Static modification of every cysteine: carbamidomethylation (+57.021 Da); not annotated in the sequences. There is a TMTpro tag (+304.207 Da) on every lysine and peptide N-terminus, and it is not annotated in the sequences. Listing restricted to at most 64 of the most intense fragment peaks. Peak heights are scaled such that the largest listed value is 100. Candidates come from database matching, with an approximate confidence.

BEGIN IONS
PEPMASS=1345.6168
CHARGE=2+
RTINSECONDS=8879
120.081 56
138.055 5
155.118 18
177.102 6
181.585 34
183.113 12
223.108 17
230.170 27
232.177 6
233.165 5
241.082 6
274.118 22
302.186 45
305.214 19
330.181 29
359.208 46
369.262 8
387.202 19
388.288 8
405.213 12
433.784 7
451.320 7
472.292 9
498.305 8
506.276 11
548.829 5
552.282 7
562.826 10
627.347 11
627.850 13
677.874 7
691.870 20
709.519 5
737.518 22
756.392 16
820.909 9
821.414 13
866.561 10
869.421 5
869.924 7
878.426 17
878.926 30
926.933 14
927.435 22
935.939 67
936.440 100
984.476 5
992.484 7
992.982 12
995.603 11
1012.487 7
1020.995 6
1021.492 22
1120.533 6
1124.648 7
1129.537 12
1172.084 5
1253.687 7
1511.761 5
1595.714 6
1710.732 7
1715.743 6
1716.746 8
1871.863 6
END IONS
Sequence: KEEEEEEEDDLGFS(ph)LFG
Assignment confidence: confident, 99%
PTMs: phosphorylation on S14
Elemental formula: C102[13C]14H175N20[15N]4O46P
Calculated monoisotopic mass: 2689.2181 Da
Matched intensity: 50%
Backbone bonds with an ion: 12 of 16
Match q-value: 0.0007
From protein: Large ribosomal subunit protein P2 (MAL3P3.19, O00806)
Position in protein: 96-112
Taxon: Plasmodium falciparum
Residues the ladder does not order: F13-L15, F16-G17
Matched peaks: 223.108 y2; 737.518 b1; 866.561 b2; 995.603 b3; 1124.648 b4; 1253.687 b5; 1511.761 b7; 820.909 b8²⁺; 878.426 b9²⁺; 935.939 b10²⁺; 992.484 b11²⁺; 1020.995 b12²⁺; 405.213 y4-H3PO4; 552.282 y5-H3PO4; 869.421 b9-H2O²⁺; 926.933 b10-H2O²⁺; 927.435 b10-NH3²⁺; 1012.487 b12-NH3²⁺; 709.519 a1; 120.081 imm F; 305.214 cleaved tag; 821.414 b8²⁺ M+1; 869.924 b9-H2O²⁺ M+1; 878.926 b9²⁺ M+1; 936.440 b10²⁺ M+1; 992.982 b11²⁺ M+1

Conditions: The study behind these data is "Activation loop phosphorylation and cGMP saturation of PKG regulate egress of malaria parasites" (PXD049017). The sample analysed here came from Plasmodium falciparum 3D7. Recorded for this sample: strain: 3D7; material: schizonts; treatment: compound 2 for 2 h then washout for 15 min; extract: phosphopeptides (SMOAC TiO2 and Fe-NTA), high pH reversed-phase fraction; tmt mix: PKG-GFP control, pkg T695A and pkg T695E lines (rapamycin treated), 3 biological x 2 technical replicates; fraction: 4. Proteolytic enzyme: trypsin. Spectra were recorded on Orbitrap Eclipse using HCD fragmentation.